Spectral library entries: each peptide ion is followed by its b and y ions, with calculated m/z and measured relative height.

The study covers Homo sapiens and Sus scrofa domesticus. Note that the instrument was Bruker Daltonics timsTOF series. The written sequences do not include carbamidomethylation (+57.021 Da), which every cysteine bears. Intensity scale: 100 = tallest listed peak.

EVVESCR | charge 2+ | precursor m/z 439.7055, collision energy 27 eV
229.118 52 b(2)
335.150 33 y(2)
422.182 41 y(3)
551.224 67 y(4)
650.293 100 y(5)
749.361 33 y(6)

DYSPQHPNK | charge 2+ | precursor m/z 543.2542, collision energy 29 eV
279.098 63 b(2)
358.208 22 y(3)
366.130 34 b(3)
495.267 62 y(4)
623.326 39 y(5)
720.379 100 y(6)
728.300 53 b(6)
807.411 85 y(7)

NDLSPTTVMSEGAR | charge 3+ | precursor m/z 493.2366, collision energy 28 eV
303.178 71 y(3)
343.161 41 b(3)
430.193 61 b(4)
432.220 19 y(4)
519.252 83 y(5)
524.758 90 y(10) 2+
628.294 61 b(6)
650.293 100 y(6)
749.361 46 y(7)
850.409 59 y(8)

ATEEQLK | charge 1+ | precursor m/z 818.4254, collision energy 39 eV
388.255 35 y(3)
431.177 28 b(4)
517.298 29 y(4)
559.236 100 b(5)
646.341 24 y(5)
672.320 58 b(6)
747.388 57 y(6)

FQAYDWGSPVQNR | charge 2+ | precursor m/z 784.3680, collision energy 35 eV
276.134 72 b(2)
289.162 31 y(2)
347.171 58 b(3)
417.220 39 y(3)
510.235 17 b(4)
516.289 45 y(4)
613.342 100 y(5)
625.262 46 b(5)
700.374 78 y(6)
757.395 52 y(7)
811.341 35 b(6)
868.362 18 b(7)
943.474 26 y(8)
955.394 41 b(8)
1058.501 30 y(9)
1221.565 20 y(10)
1292.602 28 y(11)

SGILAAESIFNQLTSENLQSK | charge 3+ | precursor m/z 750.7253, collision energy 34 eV
258.145 27 b(3)
362.203 27 y(3)
371.229 70 b(4)
442.266 43 b(5)
475.287 58 y(4)
513.303 50 b(6)
589.330 34 y(5)
642.346 55 b(7)
704.857 61 y(12) 2+
718.373 9 y(6)
729.378 69 b(8)
805.405 22 y(7)
904.955 53 y(16) 2+
906.453 100 y(8)
989.530 21 b(10)
1019.537 46 y(9)
1231.632 36 b(12)

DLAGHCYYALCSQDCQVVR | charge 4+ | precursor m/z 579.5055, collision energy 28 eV
274.187 92 y(2)
373.256 86 y(3)
494.236 62 b(5)
501.314 75 y(4)
661.345 25 y(5)
776.372 100 y(6)
904.431 84 y(7)
980.393 13 b(8)
991.463 46 y(8)
1051.430 29 b(9)
1151.493 50 y(9)
1324.545 34 b(11)

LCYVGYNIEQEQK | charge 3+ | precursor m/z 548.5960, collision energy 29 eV
274.122 38 b(2)
404.214 76 y(3)
437.185 26 b(3)
532.273 42 y(4)
536.254 31 b(4)
593.275 34 b(5)
661.315 100 y(5)
756.339 32 b(6)
774.399 29 y(6)
870.381 36 b(7)
888.442 25 y(7)
983.466 24 b(8)
1108.527 48 y(9)

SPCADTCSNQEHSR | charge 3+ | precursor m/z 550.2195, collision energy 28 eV
262.151 36 y(2)
345.123 31 b(3)
399.210 69 y(3)
416.160 66 b(4)
509.212 100 y(8) 2+
528.253 65 y(4)
531.187 51 b(5)
559.736 50 y(9) 2+
617.249 60 y(10) 2+
632.234 39 b(6)
652.768 85 y(11) 2+
656.311 28 y(5)
732.783 58 y(12) 2+
770.354 45 y(6)
781.310 64 y(13) 2+
792.265 17 b(7)
857.386 44 y(7)
1017.417 36 y(8)